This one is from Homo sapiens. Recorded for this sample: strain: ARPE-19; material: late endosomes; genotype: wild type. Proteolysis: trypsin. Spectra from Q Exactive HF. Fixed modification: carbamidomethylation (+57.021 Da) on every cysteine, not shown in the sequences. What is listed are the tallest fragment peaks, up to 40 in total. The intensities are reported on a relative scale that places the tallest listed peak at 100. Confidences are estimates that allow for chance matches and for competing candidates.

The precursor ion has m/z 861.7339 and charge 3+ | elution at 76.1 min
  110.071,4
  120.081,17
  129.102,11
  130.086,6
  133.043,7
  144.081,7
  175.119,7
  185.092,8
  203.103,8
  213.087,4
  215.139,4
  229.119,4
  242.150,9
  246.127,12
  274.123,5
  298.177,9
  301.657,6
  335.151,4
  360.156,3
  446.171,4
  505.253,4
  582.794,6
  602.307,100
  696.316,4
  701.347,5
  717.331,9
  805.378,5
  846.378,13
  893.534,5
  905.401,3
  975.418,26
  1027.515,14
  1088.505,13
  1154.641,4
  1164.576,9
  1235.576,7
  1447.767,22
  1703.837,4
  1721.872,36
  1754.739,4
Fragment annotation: 120.081 [immonium F]; 133.043 [immonium C(cam)]; 175.119 [y1]; 185.092 [b2-H2O]; 203.103 [b2]; 213.087 [internal PD]; 215.139 [internal TL]; 242.150 [internal LQ]; 246.127 [internal IC-CO]; 274.123 [internal IC]; 298.177 [b3-H2O]; 301.657 [y5(2+)]; 335.151 [y2]; 360.156 [internal PDF]; 505.253 [y4]; 602.307 [y5]; 701.347 [b6]; 717.331 [y6]; 846.378 [y7]; 975.418 [y8]; 1088.505 [y9]; 1235.576 [y10]; 1754.739 [y14]
Rank 1: TTLQQEKPDFCFLEEDPGICR
Confidence: very strong
Theoretical neutral mass: 2582.1781 Da | Precursor error: +0.7 ppm | Matched intensity: 66% | Cleavages seen: 12 of 20 | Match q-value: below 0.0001 | Protein: Tissue factor pathway inhibitor (TFPI, P10646) | Observed mass: 2582.180 Da